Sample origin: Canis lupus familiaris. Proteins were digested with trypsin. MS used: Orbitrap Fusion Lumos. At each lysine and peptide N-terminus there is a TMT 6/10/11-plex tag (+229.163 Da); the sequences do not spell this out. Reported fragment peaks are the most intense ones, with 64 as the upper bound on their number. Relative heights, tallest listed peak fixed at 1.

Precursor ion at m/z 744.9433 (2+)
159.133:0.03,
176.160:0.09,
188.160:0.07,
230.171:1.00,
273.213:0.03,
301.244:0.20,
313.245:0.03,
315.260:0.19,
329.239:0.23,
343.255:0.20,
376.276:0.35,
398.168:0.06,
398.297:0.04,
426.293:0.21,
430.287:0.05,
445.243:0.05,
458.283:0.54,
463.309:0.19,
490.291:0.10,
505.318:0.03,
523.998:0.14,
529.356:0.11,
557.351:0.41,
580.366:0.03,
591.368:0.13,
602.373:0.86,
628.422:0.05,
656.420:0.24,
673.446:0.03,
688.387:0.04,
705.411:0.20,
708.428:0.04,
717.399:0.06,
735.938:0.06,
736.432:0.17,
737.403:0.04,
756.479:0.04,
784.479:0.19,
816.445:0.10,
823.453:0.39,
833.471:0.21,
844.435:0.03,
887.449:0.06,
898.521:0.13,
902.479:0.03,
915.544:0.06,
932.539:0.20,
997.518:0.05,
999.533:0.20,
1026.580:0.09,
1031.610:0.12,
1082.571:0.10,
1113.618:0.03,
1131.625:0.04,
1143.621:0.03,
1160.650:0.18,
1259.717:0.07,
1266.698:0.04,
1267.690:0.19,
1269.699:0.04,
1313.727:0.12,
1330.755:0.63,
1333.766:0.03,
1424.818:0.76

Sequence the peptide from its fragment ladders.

The precursor sits at m/z 744.9433 with charge 2+, so the neutral mass is 1487.872 Da.

Take water plus a proton (19.018) as the start and read the y series from the C-terminus:
y1 376.276: +357.258 = K(+229.16)
y2 463.309: +87.033 = S
y3 591.368: +128.059 = Q
y4 705.411: +114.043 = N
y5 833.471: +128.060 = Q
y6 932.539: +99.068 = V
y7 1031.610: +99.071 = V
y8 1160.650: +129.040 = E
Gap between the last y ion and the whole peptide (MH+): 328.23 = V with the terminal +229.16

Stepping through the b ions from the N-terminus, beginning from a proton (1.007):
b1 329.239: +328.232 = V with the terminal +229.16
b2 458.283: +129.044 = E
b3 557.351: +99.068 = V
b4 656.420: +99.069 = V
b5 784.479: +128.059 = Q
b6 898.521: +114.042 = N
b7 1026.580: +128.059 = Q
b8 1113.618: +87.038 = S
From the final b ion to the whole peptide (MH+ minus water): 357.25 = K(+229.16)

The sequence assigned to this spectrum is VEVVQNQSK, and its computed mass is 1487.871 Da.

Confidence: 0.99
Marked peaks: 376.276: y1+ | 463.309: y2+ | 591.368: y3+ | 705.411: y4+ | 833.471: y5+ | 932.539: y6+ | 1031.610: y7+ | 1160.650: y8+ | 329.239: b1+ | 458.283: b2+ | 557.351: b3+ | 656.420: b4+ | 784.479: b5+ | 898.521: b6+ | 1026.580: b7+ | 1113.618: b8+ | 688.387: y4-NH3+ | 816.445: y5-NH3+ | 1143.621: y8-NH3+ | 301.244: a1+ | 430.287: a2+ | 529.356: a3+ | 628.422: a4+ | 756.479: a5+ | 735.938: prec-H2O++ | 736.432: prec-NH3++ | 230.171: cleaved tag